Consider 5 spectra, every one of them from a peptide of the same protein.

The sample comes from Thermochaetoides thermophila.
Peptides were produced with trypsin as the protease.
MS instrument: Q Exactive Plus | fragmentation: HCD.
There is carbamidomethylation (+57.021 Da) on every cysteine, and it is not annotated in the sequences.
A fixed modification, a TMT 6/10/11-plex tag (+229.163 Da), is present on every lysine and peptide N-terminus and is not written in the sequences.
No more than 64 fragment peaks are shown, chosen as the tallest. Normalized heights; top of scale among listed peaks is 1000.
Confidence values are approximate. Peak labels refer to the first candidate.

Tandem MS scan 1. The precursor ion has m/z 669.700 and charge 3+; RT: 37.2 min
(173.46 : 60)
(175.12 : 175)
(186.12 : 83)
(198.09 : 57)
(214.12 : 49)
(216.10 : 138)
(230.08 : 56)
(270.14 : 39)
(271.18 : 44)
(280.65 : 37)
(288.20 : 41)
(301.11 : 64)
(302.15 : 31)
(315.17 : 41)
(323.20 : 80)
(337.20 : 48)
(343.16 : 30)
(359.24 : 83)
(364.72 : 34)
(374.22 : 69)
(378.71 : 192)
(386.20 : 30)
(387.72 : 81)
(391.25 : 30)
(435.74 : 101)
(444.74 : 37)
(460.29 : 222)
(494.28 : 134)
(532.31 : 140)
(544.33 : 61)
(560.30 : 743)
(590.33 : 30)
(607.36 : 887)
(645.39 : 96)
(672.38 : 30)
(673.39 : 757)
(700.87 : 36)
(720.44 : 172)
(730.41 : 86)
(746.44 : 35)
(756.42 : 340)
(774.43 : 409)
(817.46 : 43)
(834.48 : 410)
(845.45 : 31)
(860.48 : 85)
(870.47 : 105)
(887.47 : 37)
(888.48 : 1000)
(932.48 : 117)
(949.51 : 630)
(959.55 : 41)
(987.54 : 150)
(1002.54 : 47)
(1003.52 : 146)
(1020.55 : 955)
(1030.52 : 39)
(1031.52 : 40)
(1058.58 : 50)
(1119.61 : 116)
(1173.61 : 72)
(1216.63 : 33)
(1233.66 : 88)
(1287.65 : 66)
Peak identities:
175.12 → y1+
186.12 → internal NV-CO
198.09 → internal TN-H2O
214.12 → internal NV
216.10 → internal TN
230.08 → internal DN
271.18 → y2-NH3+
288.20 → y2+
301.11 → internal ADN
315.17 → internal TNV
343.16 → internal DNI
359.24 → y3+
374.22 → b2+
386.20 → internal TNVA
460.29 → y4+
532.31 → a3+
560.30 → b3+
590.33 → y5-NH3+
607.36 → y5+
645.39 → a4+
673.39 → b4+
720.44 → y6+
746.44 → a5+
756.42 → b5-H2O+
774.43 → b5+
817.46 → y7-NH3+
834.48 → y7+
860.48 → a6+
870.47 → b6-H2O+
888.48 → b6+
932.48 → y8-NH3+
949.51 → y8+
959.55 → a7+
987.54 → b7+
1002.54 → y9-H2O+
1003.52 → y9-NH3+
1020.55 → y9+
1058.58 → b8+
1119.61 → y10+
1173.61 → b9+
1216.63 → y11-NH3+
1233.66 → y11+
1287.65 → b10+
Best hit: SGWLTNVADNIFTALR
Posterior probability: 99%

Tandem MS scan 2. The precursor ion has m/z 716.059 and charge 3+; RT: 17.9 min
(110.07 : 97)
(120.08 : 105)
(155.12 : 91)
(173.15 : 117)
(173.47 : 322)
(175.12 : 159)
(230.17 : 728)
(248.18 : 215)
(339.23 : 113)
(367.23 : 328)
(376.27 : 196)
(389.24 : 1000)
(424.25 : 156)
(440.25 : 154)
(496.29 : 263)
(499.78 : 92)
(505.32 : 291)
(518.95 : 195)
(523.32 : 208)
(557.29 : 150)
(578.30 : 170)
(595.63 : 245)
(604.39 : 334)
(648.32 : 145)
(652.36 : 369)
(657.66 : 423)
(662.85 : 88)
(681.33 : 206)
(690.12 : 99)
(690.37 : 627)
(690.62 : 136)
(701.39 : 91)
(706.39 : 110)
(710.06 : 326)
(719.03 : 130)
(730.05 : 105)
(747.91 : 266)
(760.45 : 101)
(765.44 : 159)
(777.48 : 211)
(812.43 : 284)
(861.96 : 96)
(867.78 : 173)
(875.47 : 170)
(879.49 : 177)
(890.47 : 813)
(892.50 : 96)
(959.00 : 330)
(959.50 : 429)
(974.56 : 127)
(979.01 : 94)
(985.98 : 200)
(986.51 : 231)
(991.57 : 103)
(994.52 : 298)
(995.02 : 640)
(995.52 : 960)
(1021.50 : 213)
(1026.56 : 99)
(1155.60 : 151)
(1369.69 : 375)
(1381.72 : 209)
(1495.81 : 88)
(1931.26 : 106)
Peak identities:
110.07 → immonium H
120.08 → immonium F
175.12 → y1+
230.17 → cleaved tag
339.23 → a1+
367.23 → b1+
389.24 → y5++
424.25 → b2+
440.25 → b7++
496.29 → y7++
523.32 → b3+
578.30 → b9++
652.36 → b4+
662.85 → y10++
710.06 → precursor-H2O+++
747.91 → y12++
760.45 → y5-NH3+
765.44 → b5+
777.48 → y5+
812.43 → y13++
861.96 → y14++
875.47 → y6-NH3+
879.49 → b7+
890.47 → y15++
892.50 → y6+
991.57 → y7+
1026.56 → b8+
1155.60 → b9+
1369.69 → b11+
1381.72 → y11+
Best hit: HGVEIGGFEVDSTGKR
Posterior probability: 99%

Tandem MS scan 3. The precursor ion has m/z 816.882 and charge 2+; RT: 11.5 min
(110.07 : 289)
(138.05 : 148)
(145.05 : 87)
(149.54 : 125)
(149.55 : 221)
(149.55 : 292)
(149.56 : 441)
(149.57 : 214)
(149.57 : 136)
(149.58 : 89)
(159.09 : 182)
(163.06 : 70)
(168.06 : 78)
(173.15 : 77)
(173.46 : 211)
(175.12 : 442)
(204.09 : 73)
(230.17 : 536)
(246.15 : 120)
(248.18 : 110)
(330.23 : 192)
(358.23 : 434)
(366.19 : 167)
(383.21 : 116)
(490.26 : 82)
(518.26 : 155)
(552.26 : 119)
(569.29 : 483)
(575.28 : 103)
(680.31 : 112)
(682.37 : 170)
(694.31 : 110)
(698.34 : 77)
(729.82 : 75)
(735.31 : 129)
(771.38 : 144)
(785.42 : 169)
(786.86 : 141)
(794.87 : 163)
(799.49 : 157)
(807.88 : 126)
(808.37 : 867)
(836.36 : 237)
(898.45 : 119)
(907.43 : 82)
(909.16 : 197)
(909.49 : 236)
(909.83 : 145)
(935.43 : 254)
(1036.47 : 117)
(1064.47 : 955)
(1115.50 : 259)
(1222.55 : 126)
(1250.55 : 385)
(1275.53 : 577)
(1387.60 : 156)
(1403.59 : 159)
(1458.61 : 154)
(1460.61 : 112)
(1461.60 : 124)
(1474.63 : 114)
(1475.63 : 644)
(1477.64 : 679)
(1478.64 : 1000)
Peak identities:
110.07 → immonium H
159.09 → immonium W
175.12 → y1+
230.17 → cleaved tag
246.15 → y2+
330.23 → a1+
358.23 → b1+
366.19 → y3-NH3+
383.21 → y3+
490.26 → a2+
518.26 → b2+
552.26 → y4-NH3+
569.29 → y4+
575.28 → b3+
694.31 → b9++
698.34 → y5+
729.82 → b10++
735.31 → b4+
807.88 → precursor-H2O++
808.37 → precursor-NH3++
836.36 → b5+
898.45 → y7+
907.43 → a6+
935.43 → b6+
1036.47 → a7+
1064.47 → b7+
1115.50 → y9+
1222.55 → a8+
1250.55 → b8+
1275.53 → y10+
1387.60 → b9+
Best hit: QCGCTVEWHAR
Posterior probability: 99%

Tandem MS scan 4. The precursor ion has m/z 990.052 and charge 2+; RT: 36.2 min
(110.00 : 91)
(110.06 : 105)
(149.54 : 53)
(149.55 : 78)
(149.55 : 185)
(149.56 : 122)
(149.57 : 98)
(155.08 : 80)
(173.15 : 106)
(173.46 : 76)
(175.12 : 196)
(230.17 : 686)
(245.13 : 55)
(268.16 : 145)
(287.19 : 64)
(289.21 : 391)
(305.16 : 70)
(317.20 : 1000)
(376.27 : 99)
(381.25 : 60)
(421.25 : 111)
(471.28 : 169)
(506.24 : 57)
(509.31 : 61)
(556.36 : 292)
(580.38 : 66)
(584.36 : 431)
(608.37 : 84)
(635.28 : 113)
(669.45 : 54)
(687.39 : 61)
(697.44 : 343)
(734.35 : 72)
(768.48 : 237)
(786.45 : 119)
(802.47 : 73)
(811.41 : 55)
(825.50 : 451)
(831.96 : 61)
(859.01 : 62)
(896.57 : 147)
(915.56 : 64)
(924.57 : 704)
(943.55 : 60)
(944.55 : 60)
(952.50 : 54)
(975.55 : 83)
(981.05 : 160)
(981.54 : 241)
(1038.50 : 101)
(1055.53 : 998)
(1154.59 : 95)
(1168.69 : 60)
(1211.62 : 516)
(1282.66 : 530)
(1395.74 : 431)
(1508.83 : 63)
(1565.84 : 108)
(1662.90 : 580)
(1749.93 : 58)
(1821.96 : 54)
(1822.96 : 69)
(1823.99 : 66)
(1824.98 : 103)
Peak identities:
155.08 → internal PG
175.12 → y1+
230.17 → cleaved tag
245.13 → internal PF
268.16 → internal PGI
289.21 → a1+
305.16 → y2-NH3+
317.20 → b1+
381.25 → internal PGIL
421.25 → y3+
471.28 → b3+
506.24 → internal PFFN
509.31 → internal PGILAG
556.36 → a4+
584.36 → b4+
635.28 → internal PFFNE
669.45 → a5+
697.44 → b5+
734.35 → internal PFFNEV
768.48 → b6+
811.41 → y6+
825.50 → b7+
831.96 → y15++
896.57 → a8+
924.57 → b8+
981.05 → precursor-H2O++
981.54 → precursor-NH3++
1038.50 → y8-NH3+
1055.53 → y8+
1154.59 → y9+
1168.69 → b10+
1211.62 → y10+
1282.66 → y11+
1395.74 → y12+
1508.83 → y13+
1565.84 → y14+
1662.90 → y15+
Best hit: SPGILAGVPFFNEVFR
Posterior probability: 99%

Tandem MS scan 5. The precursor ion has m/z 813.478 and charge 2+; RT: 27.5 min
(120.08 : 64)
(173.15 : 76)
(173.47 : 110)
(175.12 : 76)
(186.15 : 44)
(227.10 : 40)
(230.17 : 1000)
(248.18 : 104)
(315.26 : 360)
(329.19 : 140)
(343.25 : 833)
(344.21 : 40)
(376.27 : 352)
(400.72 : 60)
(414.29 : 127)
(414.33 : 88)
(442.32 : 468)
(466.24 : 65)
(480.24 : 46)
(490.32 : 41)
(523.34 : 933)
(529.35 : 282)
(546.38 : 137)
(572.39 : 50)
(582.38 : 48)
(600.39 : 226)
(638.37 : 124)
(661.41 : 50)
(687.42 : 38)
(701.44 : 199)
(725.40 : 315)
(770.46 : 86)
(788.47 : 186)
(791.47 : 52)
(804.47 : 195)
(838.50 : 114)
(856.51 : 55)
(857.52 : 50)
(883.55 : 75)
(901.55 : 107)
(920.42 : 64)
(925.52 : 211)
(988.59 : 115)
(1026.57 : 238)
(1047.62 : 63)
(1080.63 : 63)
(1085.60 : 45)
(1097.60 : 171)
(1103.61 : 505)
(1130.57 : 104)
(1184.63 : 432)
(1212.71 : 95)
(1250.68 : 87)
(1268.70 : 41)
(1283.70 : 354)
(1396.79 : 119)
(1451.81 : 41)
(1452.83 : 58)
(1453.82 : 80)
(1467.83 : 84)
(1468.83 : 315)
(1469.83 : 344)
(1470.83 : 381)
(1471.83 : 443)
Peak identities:
120.08 → immonium F
230.17 → cleaved tag
315.26 → a1+
343.25 → b1+
376.27 → y1+
414.33 → a2+
442.32 → b2+
523.34 → y2+
529.35 → b3+
572.39 → a4+
582.38 → b4-H2O+
600.39 → b4+
638.37 → y3+
701.44 → b5+
725.40 → y4+
770.46 → b6-H2O+
788.47 → b6+
804.47 → precursor-H2O++
883.55 → b7-H2O+
901.55 → b7+
925.52 → y6+
988.59 → b8+
1026.57 → y7+
1085.60 → b9-H2O+
1097.60 → y8+
1103.61 → b9+
1184.63 → y9+
1250.68 → b10+
1283.70 → y10+
Best hit: LVSATSLSDFK
Posterior probability: 99%
Likely also present: LAPNLNLDGIK (2+), giving b2+ 414.29, y3+ 546.38, y4+ 661.41, b8+ 1080.63, y9+ 1212.71

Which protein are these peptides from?
Nicotinate-nucleotide pyrophosphorylase [carboxylating] (CTHT_0014810, G0S1U1, Chaetomium thermophilum).

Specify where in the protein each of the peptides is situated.
LVSATSLSDFK (337-347), SGWLTNVADNIFTALR (414-429), HGVEIGGFEVDSTGKR (826-841), SPGILAGVPFFNEVFR (942-957), QCGCTVEWHAR (958-968).

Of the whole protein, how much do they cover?
70 of 1194 residues, which is 6%.